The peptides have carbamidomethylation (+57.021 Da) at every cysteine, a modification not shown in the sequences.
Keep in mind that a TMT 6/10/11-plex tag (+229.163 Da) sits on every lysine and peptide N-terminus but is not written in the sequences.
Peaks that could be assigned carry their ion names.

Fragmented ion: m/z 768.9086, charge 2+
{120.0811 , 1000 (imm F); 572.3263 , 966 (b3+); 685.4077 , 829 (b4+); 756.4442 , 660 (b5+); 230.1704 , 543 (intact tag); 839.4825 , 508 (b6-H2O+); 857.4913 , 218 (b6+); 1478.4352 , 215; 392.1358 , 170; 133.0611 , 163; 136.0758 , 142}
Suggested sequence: DINLATFIDQAS 80%
Observed mass: 1535.803 Da

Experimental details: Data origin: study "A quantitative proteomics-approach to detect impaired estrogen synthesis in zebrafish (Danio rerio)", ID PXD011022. Source organism: Danio rerio. Experimental condition: material: liver; time: 21 days exposure. Enzymatic digestion was performed using trypsin. Note that the instrument was Q Exactive.